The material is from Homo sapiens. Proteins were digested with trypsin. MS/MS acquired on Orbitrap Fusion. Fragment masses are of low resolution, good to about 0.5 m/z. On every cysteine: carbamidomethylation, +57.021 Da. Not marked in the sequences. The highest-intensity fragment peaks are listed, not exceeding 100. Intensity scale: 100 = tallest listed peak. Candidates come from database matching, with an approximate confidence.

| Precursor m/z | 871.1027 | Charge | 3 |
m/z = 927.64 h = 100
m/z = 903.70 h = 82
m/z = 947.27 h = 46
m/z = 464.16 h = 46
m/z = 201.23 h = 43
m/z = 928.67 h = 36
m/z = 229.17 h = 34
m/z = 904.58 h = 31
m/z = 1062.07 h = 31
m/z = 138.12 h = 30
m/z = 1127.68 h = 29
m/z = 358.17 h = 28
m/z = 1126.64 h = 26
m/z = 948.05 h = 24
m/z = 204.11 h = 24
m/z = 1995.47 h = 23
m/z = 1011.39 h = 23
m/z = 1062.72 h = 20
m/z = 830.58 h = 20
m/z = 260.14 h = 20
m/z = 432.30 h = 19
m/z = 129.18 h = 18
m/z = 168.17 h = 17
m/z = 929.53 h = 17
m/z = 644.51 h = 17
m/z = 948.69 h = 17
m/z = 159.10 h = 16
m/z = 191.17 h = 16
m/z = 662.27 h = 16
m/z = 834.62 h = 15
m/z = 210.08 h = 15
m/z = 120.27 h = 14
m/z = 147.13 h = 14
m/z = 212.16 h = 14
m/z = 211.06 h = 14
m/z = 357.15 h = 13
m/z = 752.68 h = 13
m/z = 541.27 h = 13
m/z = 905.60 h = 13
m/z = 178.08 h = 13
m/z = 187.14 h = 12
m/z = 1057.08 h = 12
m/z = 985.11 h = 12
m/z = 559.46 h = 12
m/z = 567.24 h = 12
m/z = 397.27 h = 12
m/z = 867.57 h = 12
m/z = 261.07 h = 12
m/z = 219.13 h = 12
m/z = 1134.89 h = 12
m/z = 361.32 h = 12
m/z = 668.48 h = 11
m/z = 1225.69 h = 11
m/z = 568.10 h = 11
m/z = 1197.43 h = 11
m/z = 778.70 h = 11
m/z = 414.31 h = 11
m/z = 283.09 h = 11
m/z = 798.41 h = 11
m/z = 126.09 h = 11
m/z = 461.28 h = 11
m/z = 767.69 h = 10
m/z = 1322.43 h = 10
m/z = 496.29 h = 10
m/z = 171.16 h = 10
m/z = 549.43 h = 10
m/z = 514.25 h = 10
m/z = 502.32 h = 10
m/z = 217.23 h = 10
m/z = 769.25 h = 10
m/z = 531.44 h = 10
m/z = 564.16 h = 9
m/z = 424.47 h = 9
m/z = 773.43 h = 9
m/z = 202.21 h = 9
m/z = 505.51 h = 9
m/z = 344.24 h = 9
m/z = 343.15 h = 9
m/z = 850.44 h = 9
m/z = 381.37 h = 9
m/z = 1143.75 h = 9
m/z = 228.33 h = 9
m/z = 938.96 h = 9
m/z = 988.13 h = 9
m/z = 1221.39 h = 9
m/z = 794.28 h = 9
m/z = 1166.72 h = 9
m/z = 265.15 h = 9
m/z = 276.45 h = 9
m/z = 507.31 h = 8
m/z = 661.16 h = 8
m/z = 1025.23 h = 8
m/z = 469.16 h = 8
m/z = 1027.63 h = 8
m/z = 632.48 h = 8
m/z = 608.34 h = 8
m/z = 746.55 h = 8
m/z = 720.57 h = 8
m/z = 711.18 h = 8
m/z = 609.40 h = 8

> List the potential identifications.
FASEEYRGSVVENSEPGELVATLK (99%)

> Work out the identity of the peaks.
ion	m/z
y1-H2O+	129.18
y1+	147.13
a2+	191.17
b2-H2O+	201.23
b2+	219.13
y2+	260.14
y3-NH3+	344.24
y3+	361.32
y4-H2O+	414.31
y4+	432.30
y9++	464.16
b9++	514.25
y5+	531.44
b5+ or b10++	564.16
y6+	644.51
y7+	773.43
b14++	778.70
y8+	830.58
y9+	927.64
y9+ 13C	928.67
b9+	1027.63
y11+	1143.75
y22++	1197.43
b11+	1225.69